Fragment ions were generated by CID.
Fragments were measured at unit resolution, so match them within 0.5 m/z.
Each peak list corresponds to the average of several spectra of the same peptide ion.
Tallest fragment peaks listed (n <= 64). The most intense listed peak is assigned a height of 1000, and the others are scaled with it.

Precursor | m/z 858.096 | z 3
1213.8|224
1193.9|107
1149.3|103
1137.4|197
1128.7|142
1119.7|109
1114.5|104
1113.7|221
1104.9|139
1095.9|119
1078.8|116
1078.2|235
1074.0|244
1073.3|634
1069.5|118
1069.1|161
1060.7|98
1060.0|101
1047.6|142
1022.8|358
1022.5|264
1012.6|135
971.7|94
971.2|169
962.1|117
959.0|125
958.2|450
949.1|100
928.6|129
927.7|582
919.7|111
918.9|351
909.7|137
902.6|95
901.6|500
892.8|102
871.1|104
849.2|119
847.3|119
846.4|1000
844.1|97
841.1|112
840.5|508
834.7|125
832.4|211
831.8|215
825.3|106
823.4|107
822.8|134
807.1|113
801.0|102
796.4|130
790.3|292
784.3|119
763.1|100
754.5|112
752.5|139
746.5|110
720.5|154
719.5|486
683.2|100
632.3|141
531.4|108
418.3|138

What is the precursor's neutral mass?
2571.266 Da, found by subtracting 1.00728 from the m/z and multiplying the difference by 3.

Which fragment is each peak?
1073.3 [y20 2+], 927.7 [b17 2+], 840.5 [b8-H2O], 901.6 [y17 2+], 719.5 [y7], 958.2 [y18 2+], 1022.8 [y19 2+], 1078.2 [b20 2+], 1213.8 [b23 2+], 1113.7 [b21 2+], 832.4 [y8], 1137.4 [y21 2+], 971.2 [b18 2+], 720.5 [y7 13C], 1047.6 [y10], 632.3 [y6], 418.3 [y4], 807.1 [b15 2+], 531.4 [y5], 1193.9 [y22 2+], 871.1 [b16 2+], 1149.3 [b22 2+], 801.0 [y15 2+]

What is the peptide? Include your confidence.
GELQTEISNSEHLSSQLSTLAAEK
Confidence: near certain
Could also be: none